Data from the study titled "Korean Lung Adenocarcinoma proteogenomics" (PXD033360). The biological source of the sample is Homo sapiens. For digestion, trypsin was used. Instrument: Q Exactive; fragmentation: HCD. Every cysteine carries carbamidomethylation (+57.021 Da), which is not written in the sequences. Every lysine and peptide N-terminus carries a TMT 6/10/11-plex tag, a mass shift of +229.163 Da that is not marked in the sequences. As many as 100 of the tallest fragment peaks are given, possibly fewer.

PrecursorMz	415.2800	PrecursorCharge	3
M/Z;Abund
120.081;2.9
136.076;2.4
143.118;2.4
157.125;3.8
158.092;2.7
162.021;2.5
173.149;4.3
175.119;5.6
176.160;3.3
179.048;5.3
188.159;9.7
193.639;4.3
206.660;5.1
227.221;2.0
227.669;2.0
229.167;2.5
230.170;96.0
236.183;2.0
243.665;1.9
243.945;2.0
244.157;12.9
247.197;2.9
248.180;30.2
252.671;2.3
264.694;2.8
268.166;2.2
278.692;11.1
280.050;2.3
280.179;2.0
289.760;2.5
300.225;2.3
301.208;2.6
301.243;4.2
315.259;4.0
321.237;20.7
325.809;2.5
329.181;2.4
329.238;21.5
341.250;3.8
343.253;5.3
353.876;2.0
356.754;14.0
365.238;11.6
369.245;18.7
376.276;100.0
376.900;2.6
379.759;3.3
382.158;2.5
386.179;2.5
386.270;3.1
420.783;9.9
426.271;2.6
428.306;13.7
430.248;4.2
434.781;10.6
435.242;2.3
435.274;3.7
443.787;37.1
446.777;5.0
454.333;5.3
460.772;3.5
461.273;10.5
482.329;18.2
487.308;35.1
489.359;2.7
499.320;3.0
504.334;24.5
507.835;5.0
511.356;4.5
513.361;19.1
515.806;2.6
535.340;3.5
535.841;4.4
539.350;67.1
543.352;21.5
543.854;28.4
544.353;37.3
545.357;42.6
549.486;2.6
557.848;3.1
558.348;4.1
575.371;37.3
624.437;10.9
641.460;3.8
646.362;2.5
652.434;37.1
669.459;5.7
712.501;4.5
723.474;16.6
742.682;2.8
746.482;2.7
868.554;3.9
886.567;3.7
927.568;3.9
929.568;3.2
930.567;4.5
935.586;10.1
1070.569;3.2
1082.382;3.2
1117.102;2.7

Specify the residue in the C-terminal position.
K (lysine).

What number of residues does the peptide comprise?
Residues: 7.

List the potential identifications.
{"RLGLAQK": 0.85, "other": 0.15}

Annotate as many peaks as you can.
m/z 376.28: y1
m/z 230.17: intact tag
m/z 539.35: b3-NH3
m/z 575.37: y3
m/z 652.43: b4-NH3
m/z 487.31: y2-NH3
m/z 504.33: y2
m/z 482.33: b2-NH3
m/z 723.47: b5-NH3
m/z 244.16: y2-NH3^2
m/z 278.69: b3^2
m/z 434.78: b6^2
m/z 669.46: b4
m/z 193.64: b1^2
m/z 558.35: y3-NH3
m/z 868.55: b6
m/z 386.27: b1
m/z 426.27: b6-NH3^2
m/z 252.67: y2^2

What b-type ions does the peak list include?
b1, b3, b4 and b6.

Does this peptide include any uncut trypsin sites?
1 found, after R1.

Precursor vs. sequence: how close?
The theoretical m/z is 415.2799, which gives an error of +0.3 ppm.